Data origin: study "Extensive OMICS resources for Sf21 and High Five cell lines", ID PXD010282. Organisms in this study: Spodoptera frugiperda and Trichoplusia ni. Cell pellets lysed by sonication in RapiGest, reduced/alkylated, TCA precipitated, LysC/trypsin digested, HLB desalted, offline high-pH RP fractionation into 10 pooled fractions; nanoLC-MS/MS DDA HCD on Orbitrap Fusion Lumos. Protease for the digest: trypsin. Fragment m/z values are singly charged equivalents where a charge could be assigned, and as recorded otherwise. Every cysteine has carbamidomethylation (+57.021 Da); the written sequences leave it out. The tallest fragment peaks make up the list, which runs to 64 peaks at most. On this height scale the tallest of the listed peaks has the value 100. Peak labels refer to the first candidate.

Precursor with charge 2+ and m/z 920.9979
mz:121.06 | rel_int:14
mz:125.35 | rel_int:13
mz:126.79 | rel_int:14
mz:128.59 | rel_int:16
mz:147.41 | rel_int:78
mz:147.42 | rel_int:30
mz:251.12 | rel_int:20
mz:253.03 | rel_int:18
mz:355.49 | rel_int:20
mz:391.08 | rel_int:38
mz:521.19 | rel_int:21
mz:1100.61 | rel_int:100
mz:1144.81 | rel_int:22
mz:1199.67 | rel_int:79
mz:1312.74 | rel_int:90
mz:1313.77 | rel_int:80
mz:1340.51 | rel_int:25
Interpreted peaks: 1100.61 [y_10], 1199.67 [y_11], 1312.74 [y_12]
Top hit: SNNNVLVELVNQVVSGR
Certainty: 60%
Could also be: n/a